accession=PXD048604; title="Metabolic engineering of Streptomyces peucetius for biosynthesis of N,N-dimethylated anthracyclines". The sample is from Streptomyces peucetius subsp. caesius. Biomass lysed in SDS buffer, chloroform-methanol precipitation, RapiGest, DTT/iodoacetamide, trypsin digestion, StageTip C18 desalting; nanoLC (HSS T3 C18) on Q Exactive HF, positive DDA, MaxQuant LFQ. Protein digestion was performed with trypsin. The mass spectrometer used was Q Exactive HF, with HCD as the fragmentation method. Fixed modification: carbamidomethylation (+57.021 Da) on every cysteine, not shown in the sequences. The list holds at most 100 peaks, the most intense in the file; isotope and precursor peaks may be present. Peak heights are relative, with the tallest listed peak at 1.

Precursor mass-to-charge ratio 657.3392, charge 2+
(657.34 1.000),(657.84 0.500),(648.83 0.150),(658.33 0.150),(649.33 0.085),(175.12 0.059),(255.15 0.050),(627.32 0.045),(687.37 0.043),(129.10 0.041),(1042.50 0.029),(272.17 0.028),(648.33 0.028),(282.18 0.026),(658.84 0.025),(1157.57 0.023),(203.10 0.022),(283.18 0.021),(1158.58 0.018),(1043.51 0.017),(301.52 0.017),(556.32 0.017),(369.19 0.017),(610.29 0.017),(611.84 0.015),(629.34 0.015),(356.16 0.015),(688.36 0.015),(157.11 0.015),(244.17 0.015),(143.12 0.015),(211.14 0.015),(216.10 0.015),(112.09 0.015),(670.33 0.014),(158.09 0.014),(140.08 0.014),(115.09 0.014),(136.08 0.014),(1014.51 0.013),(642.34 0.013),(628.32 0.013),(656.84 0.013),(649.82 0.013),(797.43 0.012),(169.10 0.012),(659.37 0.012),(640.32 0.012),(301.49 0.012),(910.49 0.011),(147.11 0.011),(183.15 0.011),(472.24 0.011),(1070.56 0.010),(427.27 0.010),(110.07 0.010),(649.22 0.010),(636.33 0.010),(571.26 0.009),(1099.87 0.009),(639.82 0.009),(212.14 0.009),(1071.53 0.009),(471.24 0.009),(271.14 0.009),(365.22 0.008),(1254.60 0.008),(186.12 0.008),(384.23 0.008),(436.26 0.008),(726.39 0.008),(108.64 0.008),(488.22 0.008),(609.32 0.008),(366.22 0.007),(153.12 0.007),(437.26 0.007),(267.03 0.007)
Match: RSCLAVPGSNPR
Confidence: 0.90
Other possibilities: none found
PTMs: only the fixed ones | Share of listed intensity explained: 74% | From protein: CoA ester lyase (OGH68_31135, A0ABY6IEN8) | Species: Streptomyces peucetius
Matched peaks: [(112.09, "immonium R-NH3"), (157.11, "y1-H2O"), (158.09, "y1-NH3"), (175.12, "y1"), (255.15, "y2-NH3"), (272.17, "y2"), (356.16, "internal PGSN"), (369.19, "y3-NH3"), (571.26, "b5-NH3"), (609.32, "y6-H2O"), (610.29, "y6-NH3"), (627.32, "y6"), (648.33, "precursor-H2O++"), (648.83, "precursor-NH3++"), (649.33, "precursor-NH3++ 13C"), (657.34, "precursor++"), (657.84, "precursor++ 13C"), (659.37, "a6"), (670.33, "b6-NH3"), (687.37, "b6"), (726.39, "y7"), (797.43, "y8"), (910.49, "y9"), (1014.51, "a10"), (1042.50, "b10"), (1070.56, "y10"), (1157.57, "y11"), (1158.58, "y11 13C")]